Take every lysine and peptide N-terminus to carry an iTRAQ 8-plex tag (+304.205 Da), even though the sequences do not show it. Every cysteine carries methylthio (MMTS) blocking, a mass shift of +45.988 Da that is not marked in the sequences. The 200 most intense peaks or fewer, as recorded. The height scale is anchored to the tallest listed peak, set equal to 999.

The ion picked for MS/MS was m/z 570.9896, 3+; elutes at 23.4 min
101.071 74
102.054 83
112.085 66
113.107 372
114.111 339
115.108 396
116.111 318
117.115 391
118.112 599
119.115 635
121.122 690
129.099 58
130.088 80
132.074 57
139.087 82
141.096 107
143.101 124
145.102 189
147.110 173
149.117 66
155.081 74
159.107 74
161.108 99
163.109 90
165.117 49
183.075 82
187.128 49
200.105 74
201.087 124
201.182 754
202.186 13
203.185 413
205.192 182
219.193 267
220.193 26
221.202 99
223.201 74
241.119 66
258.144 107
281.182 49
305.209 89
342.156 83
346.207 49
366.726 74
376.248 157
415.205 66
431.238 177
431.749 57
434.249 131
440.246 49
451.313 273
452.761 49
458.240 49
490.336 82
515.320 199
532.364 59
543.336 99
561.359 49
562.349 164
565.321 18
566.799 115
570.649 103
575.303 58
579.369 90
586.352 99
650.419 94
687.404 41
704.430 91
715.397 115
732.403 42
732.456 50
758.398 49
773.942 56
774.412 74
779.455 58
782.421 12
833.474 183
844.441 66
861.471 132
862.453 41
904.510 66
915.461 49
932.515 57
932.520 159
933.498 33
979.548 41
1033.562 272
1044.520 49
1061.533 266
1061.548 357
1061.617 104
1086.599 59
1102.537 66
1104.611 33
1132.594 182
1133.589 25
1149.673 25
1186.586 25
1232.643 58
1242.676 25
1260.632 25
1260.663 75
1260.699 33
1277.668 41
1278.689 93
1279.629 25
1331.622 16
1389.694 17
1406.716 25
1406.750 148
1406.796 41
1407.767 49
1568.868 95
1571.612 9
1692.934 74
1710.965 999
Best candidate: ARAEEAEAQK
Certainty: secure, 99%
Modifications: only the fixed ones; Elemental formula: C58[13C]14H123N21[15N]2O24; Monoisotopic mass: 1709.9522 Da; Precursor mass error: -3.0 ppm; Cleavages seen: 7 of 9; Protein match: Plectin (PLEC, Q15149)
Annotation: y1 (451.313) | y2 (579.369) | y3 (650.419) | y4 (779.455) | y6 (979.548) | b1 (376.248) | b4++ (366.726) | b5 (861.471) | b5++ (431.238) | b6 (932.515) | b7 (1061.548) | b8 (1132.594) | b8++ (566.799) | b9 (1260.663) | y2-NH3 (562.349) | y5-NH3 (833.474) | b2-NH3 (515.320) | b3-NH3 (586.352) | b4-NH3 (715.397) | b5-NH3 (844.441) | b6-NH3++ (458.240) | b7-NH3 (1044.520) | a6 (904.510) | a7 (1033.562) | parent-NH3+++ (565.321) | parent (1710.965) | immonium Q (101.071) | immonium E (102.054) | reporter ion (113.107) | reporter ion (114.111) | reporter ion (115.108) | reporter ion (116.111) | reporter ion (117.115) | reporter ion (118.112) | reporter ion (119.115) | reporter ion (121.122) | b8 isotope (1133.589)

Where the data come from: Material from Homo sapiens was analysed. Recorded for this sample: strain: Calu-3; material: cells. Digestion of the proteins employed trypsin. What were the spectra measured on? TripleTOF 5600.